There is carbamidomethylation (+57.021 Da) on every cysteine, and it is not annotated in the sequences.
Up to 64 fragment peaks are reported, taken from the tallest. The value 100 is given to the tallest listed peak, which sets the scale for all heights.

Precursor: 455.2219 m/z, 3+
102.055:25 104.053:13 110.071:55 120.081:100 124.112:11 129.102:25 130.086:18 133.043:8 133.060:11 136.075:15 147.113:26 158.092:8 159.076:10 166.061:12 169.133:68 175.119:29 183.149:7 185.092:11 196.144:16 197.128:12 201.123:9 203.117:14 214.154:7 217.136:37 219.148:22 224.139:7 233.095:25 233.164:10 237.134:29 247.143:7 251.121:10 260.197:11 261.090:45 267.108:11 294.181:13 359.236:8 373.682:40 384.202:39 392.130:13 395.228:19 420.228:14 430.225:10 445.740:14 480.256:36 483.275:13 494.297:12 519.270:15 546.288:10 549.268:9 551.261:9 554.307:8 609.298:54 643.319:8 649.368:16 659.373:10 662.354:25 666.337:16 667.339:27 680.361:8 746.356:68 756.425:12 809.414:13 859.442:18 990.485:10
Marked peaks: y1 +R = 175.119; y4 +AAY = 480.256; y5 +E = 609.298; y6 +H = 746.356; y6++ = 373.682; y7 +I = 859.442; y7++ = 430.225; y8 +M = 990.485; y1-NH3 = 158.092; y9-H2O++ = 551.261; a2 = 217.136; MEM internal = 392.130; Imm-E = 102.055; Imm-M = 104.053; Imm-H = 110.071; Imm-Y = 136.075
ID: LMEMIHEAAYR [0.99]
Modified residues: none
Formula: C59H94N16O17S2
Source protein: QCR2 (MEDL_49481, A0A8S3U2W9)
Position in protein: 176-186
Precursor neutral mass: 1362.644 Da
Order not shown by the fragments: L1-E3, A8-Y10
Probably mixed in: VHFVAEGEVTFK/3 at m/z 454.91, with y1 = 147.113; b2 = 237.134; y2 = 294.181; b3 = 384.202; y3 = 395.228; y4 = 494.297; b5 = 554.307; y6 = 680.361

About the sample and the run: The sample was taken from Mytilus edulis. Experimental condition: material: digestive gland mitochondria; extract: phosphoprotein enrichment; treatment: hypoxia-reoxygenation (10 min anoxia, 15 min reoxygenation). Cleaved with trypsin. Data acquired on Q Exactive.